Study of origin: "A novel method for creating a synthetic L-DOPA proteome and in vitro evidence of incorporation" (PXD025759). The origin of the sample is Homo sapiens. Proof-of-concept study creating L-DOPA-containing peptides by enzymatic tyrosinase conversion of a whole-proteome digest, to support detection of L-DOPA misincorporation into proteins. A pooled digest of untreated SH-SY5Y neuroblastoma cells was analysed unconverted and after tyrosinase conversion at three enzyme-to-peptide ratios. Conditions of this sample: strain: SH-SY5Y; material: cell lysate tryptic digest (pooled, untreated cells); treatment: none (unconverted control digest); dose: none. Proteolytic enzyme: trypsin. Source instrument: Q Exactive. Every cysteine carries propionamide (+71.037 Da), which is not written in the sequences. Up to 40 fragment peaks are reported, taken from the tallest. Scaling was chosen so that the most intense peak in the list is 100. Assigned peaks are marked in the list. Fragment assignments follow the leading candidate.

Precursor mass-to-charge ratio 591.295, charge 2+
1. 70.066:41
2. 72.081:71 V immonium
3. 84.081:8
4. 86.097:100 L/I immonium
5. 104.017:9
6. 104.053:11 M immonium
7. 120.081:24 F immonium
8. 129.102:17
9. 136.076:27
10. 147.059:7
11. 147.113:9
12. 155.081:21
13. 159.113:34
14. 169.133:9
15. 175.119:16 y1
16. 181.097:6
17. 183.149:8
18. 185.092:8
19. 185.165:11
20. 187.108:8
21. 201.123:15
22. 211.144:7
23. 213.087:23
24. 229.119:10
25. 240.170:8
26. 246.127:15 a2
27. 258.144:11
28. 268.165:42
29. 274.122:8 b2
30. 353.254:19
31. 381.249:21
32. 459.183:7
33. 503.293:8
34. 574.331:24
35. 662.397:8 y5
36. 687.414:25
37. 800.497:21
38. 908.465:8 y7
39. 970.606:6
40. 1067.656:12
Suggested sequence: VCMDFNIIR
Reliability: 0.90
Also possible: none
Mods: only the fixed ones; Explained intensity: 35%; Bond coverage: 3 of 8; Measured neutral mass: 1180.575 Da
Likely interfering peptide: IPGIIIAASAVR (2+), giving b2 211.144, b3 268.165, b4 381.249, y5 503.293, y6 574.331, y7 687.414, y8 800.497, y10 970.606, y11 1067.656